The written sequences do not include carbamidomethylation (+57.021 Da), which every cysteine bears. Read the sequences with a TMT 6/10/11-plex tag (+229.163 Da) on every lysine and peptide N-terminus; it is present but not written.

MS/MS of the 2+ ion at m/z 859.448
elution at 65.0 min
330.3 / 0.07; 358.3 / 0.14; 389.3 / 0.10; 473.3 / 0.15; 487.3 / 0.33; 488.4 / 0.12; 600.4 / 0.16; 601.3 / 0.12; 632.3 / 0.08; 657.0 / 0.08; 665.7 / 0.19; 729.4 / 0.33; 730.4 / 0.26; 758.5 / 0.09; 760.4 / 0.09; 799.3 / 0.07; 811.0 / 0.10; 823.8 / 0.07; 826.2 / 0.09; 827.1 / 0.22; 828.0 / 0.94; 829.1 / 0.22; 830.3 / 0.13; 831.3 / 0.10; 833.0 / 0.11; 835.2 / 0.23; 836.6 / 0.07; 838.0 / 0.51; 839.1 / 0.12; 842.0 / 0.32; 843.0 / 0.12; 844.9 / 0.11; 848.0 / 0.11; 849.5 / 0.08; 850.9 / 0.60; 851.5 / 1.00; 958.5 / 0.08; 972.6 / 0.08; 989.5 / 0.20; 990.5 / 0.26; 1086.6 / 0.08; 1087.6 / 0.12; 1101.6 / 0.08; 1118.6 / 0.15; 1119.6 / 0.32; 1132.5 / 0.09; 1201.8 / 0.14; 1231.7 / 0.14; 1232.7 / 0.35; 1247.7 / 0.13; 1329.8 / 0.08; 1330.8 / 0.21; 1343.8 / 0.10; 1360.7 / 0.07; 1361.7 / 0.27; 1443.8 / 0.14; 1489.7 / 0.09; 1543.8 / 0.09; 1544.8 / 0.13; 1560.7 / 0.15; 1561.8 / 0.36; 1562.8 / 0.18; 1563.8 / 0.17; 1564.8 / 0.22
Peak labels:
m/z 389.3: y3 +LTR
m/z 632.3: y5 +NE
m/z 760.4: y6 +Q
m/z 989.5: y8 +QT
m/z 1118.6: y9 +E
m/z 1231.7: y10 +L
m/z 1360.7: y11 +E
m/z 358.3: b1 +Q
m/z 487.3: b2 +E
m/z 600.4: b3 +L
m/z 729.4: b4 +E
m/z 958.5: b6 +QT
m/z 1086.6: b7 +Q
m/z 1329.8: b9 +NE
m/z 1543.8: b11 +LT
m/z 972.6: y8-NH3
m/z 1101.6: y9-NH3
m/z 1343.8: y11-NH3
m/z 330.3: a1
m/z 850.9: p-H2O^2
m/z 488.4: b2+i
Call: QELEQTQNELTR (confidence 99%)
Mods: only the fixed ones | Formula: C68[13C]4H121N20[15N]O27 | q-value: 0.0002 | Precursor neutral mass: 1716.881 Da

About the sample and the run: Species sampled: Homo sapiens. Proteins were subjected to digestion with trypsin. The mass spectrometer used was Orbitrap Fusion Lumos, with CID as the fragmentation method. The fragment scans are low resolution (about ±0.5 m/z).